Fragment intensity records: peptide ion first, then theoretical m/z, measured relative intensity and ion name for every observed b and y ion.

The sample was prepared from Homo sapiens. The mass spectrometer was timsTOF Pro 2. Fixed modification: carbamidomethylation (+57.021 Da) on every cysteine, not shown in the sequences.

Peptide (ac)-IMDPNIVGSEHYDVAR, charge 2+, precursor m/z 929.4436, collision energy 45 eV
345.224	59	y3
623.315	100	y5
760.374	54	y6
889.416	54	y7
969.471	32	b9
976.448	13	y8
1033.470	63	y9
1132.538	46	y10
1359.665	31	y12
1398.636	52	b12
1456.718	38	y13
1571.745	24	y14

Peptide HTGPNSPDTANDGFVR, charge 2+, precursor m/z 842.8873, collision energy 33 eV
239.114	57	b2
478.277	100	y4
806.343	69	b8
879.432	25	y8
1178.544	54	y11
1389.639	74	y13
1446.661	31	y14

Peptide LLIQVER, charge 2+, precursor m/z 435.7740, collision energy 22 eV
227.175	9	b2
340.259	5	b3
403.230	8	y3
468.318	8	b4
531.289	44	y4
644.373	100	y5
757.457	37	y6

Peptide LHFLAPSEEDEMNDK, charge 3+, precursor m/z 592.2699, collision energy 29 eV
376.183	47	y3
511.303	17	b4
582.340	100	b5
634.793	50	b11^2
751.293	40	y6
766.425	16	b7
880.335	30	y7

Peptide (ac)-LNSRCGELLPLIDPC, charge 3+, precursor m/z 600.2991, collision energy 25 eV
430.190	57	b7^2
486.732	59	b8^2
543.274	40	b9^2
591.800	37	b10^2
827.433	100	y7
859.373	26	b7
940.517	28	y8
972.457	19	b8
1126.581	28	y10

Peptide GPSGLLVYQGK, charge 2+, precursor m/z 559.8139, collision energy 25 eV
299.135	47	b4
332.193	57	y3
412.219	58	b5
495.256	47	y4
525.303	55	b6
594.325	58	y5
624.372	31	b7
707.409	100	y6
787.435	39	b8
820.493	58	y7
877.514	33	y8
915.493	29	b9
964.546	48	y9
972.515	37	b10

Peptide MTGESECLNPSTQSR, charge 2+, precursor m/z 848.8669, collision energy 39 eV
233.095	21	b2
390.210	16	y3
419.159	20	b4
491.257	19	y4
506.192	28	b5
578.289	20	y5
635.234	24	b6
675.342	100	y6
789.385	39	y7
795.265	21	b7
902.469	30	y8
908.349	16	b8
1022.392	35	b9
1062.500	25	y9
1119.445	9	b10
1191.542	11	y10
1206.477	14	b11
1278.574	11	y11
1565.686	10	y14

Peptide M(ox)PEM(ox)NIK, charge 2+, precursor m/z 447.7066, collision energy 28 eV
245.095	85	b2
260.197	63	y2
374.240	100	y3
521.275	11	y4
650.318	50	y5
747.371	44	y6
748.300	29	b6

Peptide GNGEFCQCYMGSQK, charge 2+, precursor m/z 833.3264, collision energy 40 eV
358.136	29	b4
362.203	45	y3
419.225	63	y4
505.204	48	b5
550.265	66	y5
713.329	29	y6
793.293	100	b7
873.359	67	y7
953.324	35	b8
1001.418	50	y8
1161.449	38	y9
1308.517	92	y10
1391.481	26	b12

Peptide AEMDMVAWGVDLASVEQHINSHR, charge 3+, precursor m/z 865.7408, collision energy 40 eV
399.210	56	y3
446.231	51	y7^2
447.154	59	b4
510.752	94	y8^2
513.253	22	y4
578.195	52	b5
603.802	43	y10^2
626.337	38	y5
639.321	21	y11^2
677.263	52	b6
695.863	57	y12^2
748.300	30	b7
753.376	40	y13^2
763.396	40	y6
802.911	43	y14^2
831.421	71	y15^2
891.454	37	y7
924.461	100	y16^2
934.380	34	b8
959.980	40	y17^2
1009.514	94	y18^2
1020.497	33	y8
1119.565	34	y9
1132.547	36	y20^2
1198.068	39	y21^2
1206.597	17	y10
1277.635	32	y11
1505.745	3	y13
1661.835	7	y15

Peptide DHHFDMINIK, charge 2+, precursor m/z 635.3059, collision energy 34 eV
253.093	70	b2
374.240	65	y3
390.152	88	b3
537.220	72	b4
652.247	51	b5
733.391	72	y6
783.288	48	b6
880.460	86	y7
896.372	24	b7
1010.415	100	b8
1017.519	57	y8
1123.499	69	b9

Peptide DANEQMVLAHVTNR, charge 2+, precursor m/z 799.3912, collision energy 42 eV
301.114	12	b3
390.210	42	y3
430.157	50	b4
489.278	41	y4
558.215	95	b5
626.337	32	y5
689.256	52	b6
697.374	100	y6
788.324	25	b7
810.458	40	y7
901.408	41	b8
909.526	47	y8
1040.567	38	y9
1168.625	35	y10
1208.573	12	b11
1297.668	53	y11

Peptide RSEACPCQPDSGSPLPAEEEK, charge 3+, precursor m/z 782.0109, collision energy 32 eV
431.171	100	b7^2
444.220	20	b4
456.737	58	y8^2
604.251	34	b5
678.320	66	y13^2
702.330	56	y6
716.783	67	b13^2
815.415	45	y7
861.334	75	b7
870.891	66	y16^2
912.467	63	y8
989.393	36	b8
999.499	33	y9
1056.521	40	y10
1143.553	35	y11
1258.580	38	y12
1355.633	12	y13
1432.558	11	b13